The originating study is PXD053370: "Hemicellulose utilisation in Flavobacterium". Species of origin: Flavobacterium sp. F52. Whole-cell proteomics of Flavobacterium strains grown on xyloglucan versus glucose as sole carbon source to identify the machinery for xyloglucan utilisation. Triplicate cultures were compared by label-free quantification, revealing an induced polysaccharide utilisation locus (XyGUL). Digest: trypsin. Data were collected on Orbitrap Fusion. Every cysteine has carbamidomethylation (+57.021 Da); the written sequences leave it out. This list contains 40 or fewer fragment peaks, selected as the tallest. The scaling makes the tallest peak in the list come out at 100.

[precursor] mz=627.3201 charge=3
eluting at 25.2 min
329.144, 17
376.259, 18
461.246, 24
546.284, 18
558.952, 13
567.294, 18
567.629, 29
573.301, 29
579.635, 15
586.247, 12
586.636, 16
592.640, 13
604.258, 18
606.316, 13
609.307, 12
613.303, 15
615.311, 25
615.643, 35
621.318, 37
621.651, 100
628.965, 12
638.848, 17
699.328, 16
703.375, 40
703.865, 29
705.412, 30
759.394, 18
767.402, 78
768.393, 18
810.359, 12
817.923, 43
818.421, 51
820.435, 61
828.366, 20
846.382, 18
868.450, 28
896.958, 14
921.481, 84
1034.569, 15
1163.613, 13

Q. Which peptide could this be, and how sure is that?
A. SGTTQEIEITDSELTKK - high, 99%

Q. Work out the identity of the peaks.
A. 329.144 (b4-H2O+); 376.259 (y3+); 461.246 (y8++); 573.301 (y10-H2O++); 586.247 (b6-H2O+); 604.258 (b6+); 621.318 (precursor-H2O+++); 621.651 (precursor-NH3+++); 638.848 (y11++); 699.328 (b7-H2O+); 703.375 (y12++); 705.412 (y6+); 767.402 (y13++); 817.923 (y14++); 818.421 (y14++ iso1); 820.435 (y7+); 828.366 (b8-H2O+); 846.382 (b8+); 868.450 (y15++); 896.958 (y16++); 921.481 (y8+); 1034.569 (y9+); 1163.613 (y10+)

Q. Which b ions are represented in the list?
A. b6 and b8.

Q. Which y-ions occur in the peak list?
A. y3, y6, y7, y8, y9, y10, y11, y12, y13, y14, y15 and y16.

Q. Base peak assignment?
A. The peak at m/z 621.651 comes from precursor-NH3+++, that is, the whole peptide after loss of ammonia.